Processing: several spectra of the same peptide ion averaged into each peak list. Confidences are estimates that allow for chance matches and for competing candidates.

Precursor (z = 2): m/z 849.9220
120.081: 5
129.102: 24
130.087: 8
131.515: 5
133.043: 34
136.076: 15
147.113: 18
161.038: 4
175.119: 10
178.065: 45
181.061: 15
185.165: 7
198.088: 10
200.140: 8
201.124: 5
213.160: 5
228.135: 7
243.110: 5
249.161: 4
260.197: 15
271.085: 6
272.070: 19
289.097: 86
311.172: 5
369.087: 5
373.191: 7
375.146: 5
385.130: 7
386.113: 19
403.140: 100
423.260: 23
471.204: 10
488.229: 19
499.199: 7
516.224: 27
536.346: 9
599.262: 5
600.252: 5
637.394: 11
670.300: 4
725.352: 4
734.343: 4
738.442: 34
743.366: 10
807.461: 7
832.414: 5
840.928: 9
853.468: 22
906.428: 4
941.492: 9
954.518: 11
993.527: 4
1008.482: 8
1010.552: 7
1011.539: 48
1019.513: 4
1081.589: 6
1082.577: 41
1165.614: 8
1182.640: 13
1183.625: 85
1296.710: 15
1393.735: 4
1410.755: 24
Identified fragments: 129.102 = y1-H2O; 130.087 = y1-NH3; 133.043 = a1; 136.076 = imm. Y; 147.113 = y1; 200.140 = int. NI-CO; 228.135 = int. NI; 243.110 = int. QN; 260.197 = y2; 271.085 = b2-H2O; 272.070 = b2-NH3; 289.097 = b2; 375.146 = a3; 385.130 = b3-H2O; 386.113 = b3-NH3; 403.140 = b3; 423.260 = y3; 488.229 = a4; 499.199 = b4-NH3; 516.224 = b4; 536.346 = y4; 599.262 = b5-H2O; 600.252 = b5-NH3; 637.394 = y5; 670.300 = b6-H2O; 738.442 = y6; 853.468 = y7; 954.518 = y8; 993.527 = y9-H2O; 1011.539 = y9; 1082.577 = y10; 1165.614 = y11-H2O; 1183.625 = y11; 1296.710 = y12; 1393.735 = y13-NH3; 1410.755 = y13
Possible sequences:
1. C(cam)QNITAGTN(deam)TTLYLK: 0.99
PTMs: carbamidomethylation on C1 and deamidation on N9
Molecular formula: C72H119N19O26S
Theoretical neutral mass: 1697.8294 Da
Intensity explained: 77%
Organism: Escherichia coli

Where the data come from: The sample derives from Escherichia coli. Peptides were fragmented with HCD.